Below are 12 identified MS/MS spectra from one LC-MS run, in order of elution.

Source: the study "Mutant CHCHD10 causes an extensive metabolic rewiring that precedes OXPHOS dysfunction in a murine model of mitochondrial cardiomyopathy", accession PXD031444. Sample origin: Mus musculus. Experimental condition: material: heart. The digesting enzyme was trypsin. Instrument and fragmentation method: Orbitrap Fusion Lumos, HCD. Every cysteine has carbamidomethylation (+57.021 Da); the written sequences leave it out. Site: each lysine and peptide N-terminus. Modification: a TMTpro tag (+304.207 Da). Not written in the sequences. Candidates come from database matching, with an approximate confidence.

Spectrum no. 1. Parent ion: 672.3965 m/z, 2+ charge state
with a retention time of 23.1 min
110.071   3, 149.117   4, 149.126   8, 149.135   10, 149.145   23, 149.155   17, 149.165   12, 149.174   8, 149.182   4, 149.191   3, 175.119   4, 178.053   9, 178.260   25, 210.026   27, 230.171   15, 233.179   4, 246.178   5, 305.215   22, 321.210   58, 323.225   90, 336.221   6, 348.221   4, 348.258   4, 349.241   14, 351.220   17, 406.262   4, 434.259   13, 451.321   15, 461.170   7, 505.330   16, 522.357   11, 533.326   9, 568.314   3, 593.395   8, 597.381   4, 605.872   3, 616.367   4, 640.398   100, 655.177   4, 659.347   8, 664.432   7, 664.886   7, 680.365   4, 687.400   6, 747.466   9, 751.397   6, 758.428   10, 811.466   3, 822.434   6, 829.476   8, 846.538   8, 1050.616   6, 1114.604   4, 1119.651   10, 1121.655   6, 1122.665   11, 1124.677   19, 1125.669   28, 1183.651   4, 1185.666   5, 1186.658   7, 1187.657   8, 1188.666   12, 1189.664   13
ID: EVM[Oxidation]AAAK, probability 90%
Annotated peaks: 305.215 = intact tag, 406.262 = a1, 434.259 = b1, 451.321 = y1, 505.330 = a2, 522.357 = y2, 533.326 = b2, 593.395 = y3, 616.367 = b3-CH4SO, 640.398 = precursor-CH4SO++, 664.432 = y4, 680.365 = b3, 687.400 = b4-CH4SO, 747.466 = y5-CH4SO, 751.397 = b4, 811.466 = y5, 822.434 = b5, 829.476 = b6-CH4SO, 846.538 = y6-CH4SO

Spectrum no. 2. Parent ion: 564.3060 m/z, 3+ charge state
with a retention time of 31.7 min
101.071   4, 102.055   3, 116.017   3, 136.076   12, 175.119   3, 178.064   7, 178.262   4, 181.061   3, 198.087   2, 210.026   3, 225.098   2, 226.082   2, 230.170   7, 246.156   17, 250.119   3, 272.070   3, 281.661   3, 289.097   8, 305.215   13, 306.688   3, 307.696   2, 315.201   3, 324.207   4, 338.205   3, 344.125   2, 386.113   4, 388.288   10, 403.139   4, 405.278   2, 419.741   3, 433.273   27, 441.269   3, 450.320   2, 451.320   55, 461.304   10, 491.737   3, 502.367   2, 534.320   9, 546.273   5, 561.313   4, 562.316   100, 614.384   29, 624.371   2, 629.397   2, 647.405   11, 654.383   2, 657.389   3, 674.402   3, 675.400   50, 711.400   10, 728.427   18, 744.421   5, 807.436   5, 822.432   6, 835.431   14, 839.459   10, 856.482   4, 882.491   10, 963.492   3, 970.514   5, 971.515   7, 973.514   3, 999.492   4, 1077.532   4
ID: QEICQNYK, probability 99%
Annotated peaks: 101.071 = imm Q, 102.055 = imm E, 136.076 = imm Y, 289.097 = CQ internal, 305.215 = intact tag, 307.696 = y2++, 403.139 = CQN internal, 405.278 = a1, 433.273 = b1, 451.320 = y1, 534.320 = a2, 562.316 = b2, 614.384 = y2, 647.405 = a3, 657.389 = b3-H2O, 675.400 = b3, 711.400 = y3-NH3, 728.427 = y3, 807.436 = a4, 835.431 = b4, 839.459 = y4-NH3, 856.482 = y4, 963.492 = b5, 999.492 = y5-NH3, 1077.532 = b6

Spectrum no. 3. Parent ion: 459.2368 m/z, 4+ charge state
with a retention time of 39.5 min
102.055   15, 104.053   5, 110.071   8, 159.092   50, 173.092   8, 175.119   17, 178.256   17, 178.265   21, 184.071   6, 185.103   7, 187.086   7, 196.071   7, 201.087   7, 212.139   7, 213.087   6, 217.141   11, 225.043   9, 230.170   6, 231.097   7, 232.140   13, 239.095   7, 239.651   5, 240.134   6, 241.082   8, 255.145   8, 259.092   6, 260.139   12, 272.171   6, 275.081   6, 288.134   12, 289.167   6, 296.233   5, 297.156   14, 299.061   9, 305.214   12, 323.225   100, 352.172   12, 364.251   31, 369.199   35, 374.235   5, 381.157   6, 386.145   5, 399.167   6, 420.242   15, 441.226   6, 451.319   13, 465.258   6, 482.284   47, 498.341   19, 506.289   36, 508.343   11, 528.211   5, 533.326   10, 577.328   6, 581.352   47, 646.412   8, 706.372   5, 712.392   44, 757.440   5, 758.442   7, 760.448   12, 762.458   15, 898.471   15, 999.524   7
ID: NSAEETWMVIHGR, probability 99%
Annotated peaks: 102.055 = imm E, 104.053 = imm M, 110.071 = imm H, 159.092 = imm W, 173.092 = AE-CO internal, 175.119 = y1, 185.103 = y3++, 201.087 = AE internal, 213.087 = ET-H2O internal, 231.097 = ET internal, 232.140 = y2, 241.082 = EE-H2O internal, 259.092 = EE internal, 260.139 = TW-CO internal, 288.134 = TW internal, 305.214 = intact tag, 352.172 = y3-NH3, 369.199 = y3, 441.226 = y7-NH3++, 465.258 = y4-NH3, 482.284 = y4, 506.289 = b2, 577.328 = b3, 581.352 = y5, 706.372 = b4, 712.392 = y6, 898.471 = y7, 999.524 = y8

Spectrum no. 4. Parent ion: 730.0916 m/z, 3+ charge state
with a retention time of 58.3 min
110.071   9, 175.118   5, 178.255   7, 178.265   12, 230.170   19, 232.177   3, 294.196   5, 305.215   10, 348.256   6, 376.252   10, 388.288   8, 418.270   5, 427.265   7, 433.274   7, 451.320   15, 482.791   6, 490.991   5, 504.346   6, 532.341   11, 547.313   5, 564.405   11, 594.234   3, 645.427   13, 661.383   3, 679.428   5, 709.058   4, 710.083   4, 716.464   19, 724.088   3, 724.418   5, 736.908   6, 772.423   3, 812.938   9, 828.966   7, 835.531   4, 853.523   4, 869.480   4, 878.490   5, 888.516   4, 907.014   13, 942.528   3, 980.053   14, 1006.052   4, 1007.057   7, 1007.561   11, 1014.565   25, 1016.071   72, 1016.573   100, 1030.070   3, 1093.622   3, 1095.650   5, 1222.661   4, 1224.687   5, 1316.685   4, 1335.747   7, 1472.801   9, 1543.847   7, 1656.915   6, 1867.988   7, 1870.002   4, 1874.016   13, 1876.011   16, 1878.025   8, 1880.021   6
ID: AGVLAHLEEERDLK, probability 99%
Annotated peaks: 110.071 = imm H, 305.215 = intact tag, 348.256 = a1, 376.252 = b1, 418.270 = y4++, 427.265 = b6++, 433.274 = b2, 451.320 = y1, 482.791 = y5++, 504.346 = a3, 532.341 = b3, 547.313 = y6++, 564.405 = y2, 645.427 = b4, 679.428 = y3, 716.464 = b5, 724.088 = precursor-H2O+++, 724.418 = precursor-NH3+++, 736.908 = y9++, 772.423 = y10++, 812.938 = b12++, 828.966 = y11++, 835.531 = y4, 853.523 = b6, 869.480 = b13++, 907.014 = y13++, 1093.622 = y6, 1095.650 = b8, 1222.661 = y7, 1224.687 = b9, 1335.747 = y8, 1472.801 = y9, 1543.847 = y10, 1656.915 = y11

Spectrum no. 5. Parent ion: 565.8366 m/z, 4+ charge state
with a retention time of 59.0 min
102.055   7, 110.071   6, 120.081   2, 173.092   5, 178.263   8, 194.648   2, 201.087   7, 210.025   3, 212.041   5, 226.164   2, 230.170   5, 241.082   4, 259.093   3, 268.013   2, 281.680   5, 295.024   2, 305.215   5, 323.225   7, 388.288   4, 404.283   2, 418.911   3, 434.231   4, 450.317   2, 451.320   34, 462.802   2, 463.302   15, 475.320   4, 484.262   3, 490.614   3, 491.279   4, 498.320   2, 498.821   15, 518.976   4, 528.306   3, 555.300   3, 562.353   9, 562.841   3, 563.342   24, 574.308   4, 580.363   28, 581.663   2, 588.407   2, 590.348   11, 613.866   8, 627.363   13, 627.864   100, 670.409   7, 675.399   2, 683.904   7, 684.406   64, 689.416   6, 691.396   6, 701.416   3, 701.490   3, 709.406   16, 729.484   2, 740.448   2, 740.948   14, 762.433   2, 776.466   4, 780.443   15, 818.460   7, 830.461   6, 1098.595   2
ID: TSKAEELLAEEK, probability 99%
Annotated peaks: 102.055 = imm E, 173.092 = AE-CO internal, 201.087 = AE internal, 226.164 = y1++, 241.082 = EE-H2O internal, 259.093 = EE internal, 281.680 = y2-H2O++, 305.215 = intact tag, 451.320 = y1, 463.302 = b3++, 498.821 = b4++, 562.353 = y2-H2O, 563.342 = b5++, 580.363 = y2, 627.864 = b6++, 675.399 = b7-H2O++, 684.406 = b7++, 691.396 = y3-H2O, 709.406 = y3, 740.948 = b8++, 762.433 = y4-H2O, 776.466 = b9++, 780.443 = y4

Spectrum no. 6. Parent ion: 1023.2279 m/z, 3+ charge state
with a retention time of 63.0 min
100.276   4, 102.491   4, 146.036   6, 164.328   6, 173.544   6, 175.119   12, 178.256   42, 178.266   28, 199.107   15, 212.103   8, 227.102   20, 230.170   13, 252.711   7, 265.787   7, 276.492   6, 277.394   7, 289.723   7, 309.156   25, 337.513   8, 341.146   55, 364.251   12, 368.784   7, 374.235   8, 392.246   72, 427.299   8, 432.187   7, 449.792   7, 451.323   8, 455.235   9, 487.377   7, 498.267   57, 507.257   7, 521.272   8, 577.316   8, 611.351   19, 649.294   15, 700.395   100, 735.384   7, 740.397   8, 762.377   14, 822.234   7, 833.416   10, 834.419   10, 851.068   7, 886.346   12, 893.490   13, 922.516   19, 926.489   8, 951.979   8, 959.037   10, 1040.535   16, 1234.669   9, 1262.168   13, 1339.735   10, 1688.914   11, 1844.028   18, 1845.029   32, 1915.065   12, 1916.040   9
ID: SPPNPENIAPGYSGPLKEIPPER, probability 90%
Annotated peaks: 175.119 = y1, 309.156 = PPN internal, 341.146 = NPE internal, 364.251 = a1, 392.246 = b1, 498.267 = y4, 611.351 = y5, 649.294 = PPNPEN internal, 700.395 = b4, 740.397 = y6, 922.516 = y14++, 926.489 = b6, 1040.535 = b7, 1844.028 = y14, 1845.029 = y14 iso1, 1915.065 = y15

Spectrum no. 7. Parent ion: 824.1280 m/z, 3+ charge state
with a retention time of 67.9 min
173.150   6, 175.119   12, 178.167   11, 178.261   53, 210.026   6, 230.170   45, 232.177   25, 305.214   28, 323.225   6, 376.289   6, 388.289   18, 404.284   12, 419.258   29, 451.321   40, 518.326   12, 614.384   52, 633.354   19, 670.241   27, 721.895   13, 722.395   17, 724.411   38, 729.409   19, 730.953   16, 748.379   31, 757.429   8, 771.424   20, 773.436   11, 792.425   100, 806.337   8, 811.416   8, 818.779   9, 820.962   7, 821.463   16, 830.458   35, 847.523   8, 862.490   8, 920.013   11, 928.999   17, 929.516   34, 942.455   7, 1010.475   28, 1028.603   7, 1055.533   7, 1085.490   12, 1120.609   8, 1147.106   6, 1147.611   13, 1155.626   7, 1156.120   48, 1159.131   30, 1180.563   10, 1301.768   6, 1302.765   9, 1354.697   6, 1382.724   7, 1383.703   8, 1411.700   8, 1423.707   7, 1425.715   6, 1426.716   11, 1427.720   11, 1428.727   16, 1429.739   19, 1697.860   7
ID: NVDDFDKVVTDYK, probability 99%
Annotated peaks: 305.214 = intact tag, 419.258 = b1, 451.321 = y1, 518.326 = b2, 614.384 = y2, 633.354 = b3, 721.895 = b7++, 722.395 = b7++ iso1, 729.409 = y3, 730.953 = y7++, 748.379 = b4, 771.424 = b8++, 820.962 = b9++, 830.458 = y4, 928.999 = b11++, 1010.475 = b6, 1028.603 = y6

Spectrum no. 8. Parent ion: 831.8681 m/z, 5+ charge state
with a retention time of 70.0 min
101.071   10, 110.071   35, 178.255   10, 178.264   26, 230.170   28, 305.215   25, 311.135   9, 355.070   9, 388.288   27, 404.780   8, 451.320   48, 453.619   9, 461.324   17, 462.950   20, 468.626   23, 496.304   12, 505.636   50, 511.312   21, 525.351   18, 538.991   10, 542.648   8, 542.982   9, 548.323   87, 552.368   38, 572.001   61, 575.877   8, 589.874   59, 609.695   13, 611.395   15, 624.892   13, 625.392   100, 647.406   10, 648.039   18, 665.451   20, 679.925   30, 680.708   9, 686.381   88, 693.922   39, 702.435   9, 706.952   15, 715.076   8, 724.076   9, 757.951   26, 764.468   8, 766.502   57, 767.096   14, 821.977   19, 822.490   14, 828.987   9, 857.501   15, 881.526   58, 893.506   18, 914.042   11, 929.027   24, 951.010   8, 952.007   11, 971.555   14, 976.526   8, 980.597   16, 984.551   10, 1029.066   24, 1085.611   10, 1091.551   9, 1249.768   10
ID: KALQEAHQQTLDDLQAEEDKVNSLSK, probability 90%
Annotated peaks: 101.071 = imm Q, 110.071 = imm H, 305.215 = intact tag, 404.780 = b2++, 451.320 = y1, 461.324 = b3++, 462.950 = b7+++, 505.636 = b8+++, 525.351 = b4++, 548.323 = b9+++, 589.874 = b5++, 625.392 = b6++, 647.406 = DKV internal, 693.922 = b7++, 757.951 = b8++, 821.977 = b9++, 1249.768 = b6

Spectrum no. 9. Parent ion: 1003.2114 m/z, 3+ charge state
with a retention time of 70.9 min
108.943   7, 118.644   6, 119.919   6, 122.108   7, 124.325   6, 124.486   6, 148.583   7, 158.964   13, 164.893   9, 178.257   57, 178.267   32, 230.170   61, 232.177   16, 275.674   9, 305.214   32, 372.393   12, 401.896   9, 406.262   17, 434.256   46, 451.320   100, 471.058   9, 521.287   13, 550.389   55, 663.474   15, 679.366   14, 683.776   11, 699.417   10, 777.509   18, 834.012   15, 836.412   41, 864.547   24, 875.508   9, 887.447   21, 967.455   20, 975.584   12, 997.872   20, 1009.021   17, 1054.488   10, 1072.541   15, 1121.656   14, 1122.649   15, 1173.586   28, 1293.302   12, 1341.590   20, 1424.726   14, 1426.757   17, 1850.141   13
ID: ESWEMSSAEKLEQSNIVK, probability 99%
Annotated peaks: 305.214 = intact tag, 406.262 = a1, 434.256 = b1, 451.320 = y1, 521.287 = b2, 550.389 = y2, 663.474 = y3, 679.366 = a3, 777.509 = y4, 834.012 = y9++, 836.412 = b4, 864.547 = y5, 887.447 = b10++, 967.455 = b5, 975.584 = y6-NH3, 1054.488 = b6, 1072.541 = b13++, 1121.656 = y7, 1341.590 = b9

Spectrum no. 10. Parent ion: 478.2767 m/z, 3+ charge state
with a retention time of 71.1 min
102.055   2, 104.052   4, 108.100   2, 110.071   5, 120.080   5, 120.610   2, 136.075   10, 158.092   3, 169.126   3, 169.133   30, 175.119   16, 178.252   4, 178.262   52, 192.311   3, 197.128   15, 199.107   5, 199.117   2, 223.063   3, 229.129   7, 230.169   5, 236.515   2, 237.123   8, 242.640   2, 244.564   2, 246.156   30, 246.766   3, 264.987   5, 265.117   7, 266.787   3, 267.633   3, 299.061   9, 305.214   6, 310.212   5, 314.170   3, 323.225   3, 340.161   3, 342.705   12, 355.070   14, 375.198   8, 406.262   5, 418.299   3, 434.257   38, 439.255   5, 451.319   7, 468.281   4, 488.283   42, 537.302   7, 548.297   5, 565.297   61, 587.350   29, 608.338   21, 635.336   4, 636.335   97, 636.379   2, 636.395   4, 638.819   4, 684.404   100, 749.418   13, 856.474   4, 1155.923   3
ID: EMAIPVLEAR, probability 99%
Annotated peaks: 102.055 = imm E, 104.052 = imm M, 158.092 = y1-NH3, 169.133 = PV-CO internal, 175.119 = y1, 197.128 = PV internal, 229.129 = y2-NH3, 246.156 = y2, 305.214 = intact tag, 310.212 = IPV internal, 314.170 = LEA internal, 342.705 = y6++, 375.198 = y3, 406.262 = a1, 434.257 = b1, 439.255 = PVLE internal, 488.283 = y4, 537.302 = a2, 565.297 = b2, 587.350 = y5, 608.338 = a3, 636.335 = b3, 684.404 = y6, 749.418 = b4

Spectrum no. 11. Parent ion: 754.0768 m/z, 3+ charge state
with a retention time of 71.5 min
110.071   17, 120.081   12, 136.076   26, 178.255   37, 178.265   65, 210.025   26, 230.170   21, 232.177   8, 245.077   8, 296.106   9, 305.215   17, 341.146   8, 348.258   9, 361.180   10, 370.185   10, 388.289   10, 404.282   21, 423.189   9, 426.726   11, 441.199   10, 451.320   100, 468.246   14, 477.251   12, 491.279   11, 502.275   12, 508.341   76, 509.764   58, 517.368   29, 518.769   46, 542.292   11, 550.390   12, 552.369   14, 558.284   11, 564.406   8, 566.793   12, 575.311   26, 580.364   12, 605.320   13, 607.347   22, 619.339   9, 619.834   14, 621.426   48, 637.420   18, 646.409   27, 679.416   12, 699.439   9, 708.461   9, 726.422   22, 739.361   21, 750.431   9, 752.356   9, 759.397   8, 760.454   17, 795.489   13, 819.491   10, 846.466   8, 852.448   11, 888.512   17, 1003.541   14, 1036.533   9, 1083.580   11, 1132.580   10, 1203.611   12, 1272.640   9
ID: VIENQDEACYILGK, probability 99%
Annotated peaks: 136.076 = imm Y, 305.215 = intact tag, 404.282 = b1, 451.320 = y1, 508.341 = y2, 517.368 = b2, 621.426 = y3, 646.409 = b3, 760.454 = b4, 888.512 = b5, 1003.541 = b6, 1132.580 = b7, 1203.611 = b8

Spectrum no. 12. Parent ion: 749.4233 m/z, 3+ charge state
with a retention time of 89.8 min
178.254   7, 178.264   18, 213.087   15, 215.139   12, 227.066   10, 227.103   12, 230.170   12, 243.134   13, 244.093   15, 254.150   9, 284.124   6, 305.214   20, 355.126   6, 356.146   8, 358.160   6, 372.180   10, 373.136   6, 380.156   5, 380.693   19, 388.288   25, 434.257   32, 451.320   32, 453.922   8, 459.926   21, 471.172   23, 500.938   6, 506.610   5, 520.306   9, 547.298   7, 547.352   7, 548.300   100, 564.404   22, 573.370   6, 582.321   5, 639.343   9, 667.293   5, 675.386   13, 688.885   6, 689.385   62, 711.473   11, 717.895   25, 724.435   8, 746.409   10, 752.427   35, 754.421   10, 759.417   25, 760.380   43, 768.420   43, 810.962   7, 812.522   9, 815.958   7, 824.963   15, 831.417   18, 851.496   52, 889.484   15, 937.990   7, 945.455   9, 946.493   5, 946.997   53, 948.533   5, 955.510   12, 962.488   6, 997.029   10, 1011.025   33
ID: NYGLVPEEDITFIK, probability 99%
Annotated peaks: 305.214 = intact tag, 356.146 = PEE internal, 358.160 = EDI internal, 451.320 = y1, 471.172 = PEED internal, 564.404 = y2, 582.321 = b2, 639.343 = b3, 689.385 = y9-H2O++, 711.473 = y3, 724.435 = a4, 752.427 = b4, 812.522 = y4, 851.496 = b5